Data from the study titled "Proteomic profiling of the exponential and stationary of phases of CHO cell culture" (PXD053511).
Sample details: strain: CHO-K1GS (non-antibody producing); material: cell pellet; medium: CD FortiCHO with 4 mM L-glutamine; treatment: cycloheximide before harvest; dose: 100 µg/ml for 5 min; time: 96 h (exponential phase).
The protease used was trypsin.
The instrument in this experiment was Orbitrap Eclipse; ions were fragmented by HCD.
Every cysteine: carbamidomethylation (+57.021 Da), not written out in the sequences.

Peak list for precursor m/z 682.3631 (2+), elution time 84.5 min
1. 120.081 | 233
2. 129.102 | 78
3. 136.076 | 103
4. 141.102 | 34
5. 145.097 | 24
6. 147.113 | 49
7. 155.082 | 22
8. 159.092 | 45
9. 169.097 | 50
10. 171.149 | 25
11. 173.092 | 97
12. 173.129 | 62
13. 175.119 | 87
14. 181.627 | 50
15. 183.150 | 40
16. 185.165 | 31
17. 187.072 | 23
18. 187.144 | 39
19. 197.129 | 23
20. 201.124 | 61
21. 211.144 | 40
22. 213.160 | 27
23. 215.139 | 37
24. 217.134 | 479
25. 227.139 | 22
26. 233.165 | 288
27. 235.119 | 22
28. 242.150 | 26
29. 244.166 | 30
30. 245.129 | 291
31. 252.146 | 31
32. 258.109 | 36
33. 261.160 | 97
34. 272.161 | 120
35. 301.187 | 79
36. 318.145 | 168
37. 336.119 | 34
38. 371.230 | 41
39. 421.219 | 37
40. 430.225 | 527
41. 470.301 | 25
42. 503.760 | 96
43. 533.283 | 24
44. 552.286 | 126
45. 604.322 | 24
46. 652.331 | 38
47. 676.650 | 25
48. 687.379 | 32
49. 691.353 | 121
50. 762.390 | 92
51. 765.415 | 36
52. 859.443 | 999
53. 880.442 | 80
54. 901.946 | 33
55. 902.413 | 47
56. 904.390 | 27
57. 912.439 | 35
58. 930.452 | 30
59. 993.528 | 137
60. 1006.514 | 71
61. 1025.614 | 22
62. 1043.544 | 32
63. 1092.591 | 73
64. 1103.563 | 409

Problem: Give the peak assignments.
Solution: 175.119 y1, 533.283 y4, 604.322 y5, 691.353 y6, 762.390 y7, 859.443 y8, 430.225 y8 2+, 1006.514 y9, 503.760 y9 2+, 1103.563 y10, 552.286 y10 2+, 261.160 b2, 421.219 y8-H2O 2+, 233.165 a2, 141.102 int PA-CO, 145.097 int AT-CO, 155.082 int AT-H2O, 169.097 int PA, 173.092 int AT, 183.150 int IP-CO, 211.144 int IP, 217.134 int PF-CO, 245.129 int PF, 120.081 immonium F, 159.092 immonium W

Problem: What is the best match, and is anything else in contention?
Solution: FIPFPASATWAR (confidence 0.99)

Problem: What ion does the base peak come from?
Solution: The ion observed at m/z 859.443 is y8. It represents the last 8 residues (PASATWAR), charge 1+.

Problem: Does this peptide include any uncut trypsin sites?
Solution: Count: 0.

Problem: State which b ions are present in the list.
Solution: b2.

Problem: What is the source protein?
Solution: Tapasin (I79_019241, G3I6W3), residues 96 to 107 (other genes whose proteins hold it: 2).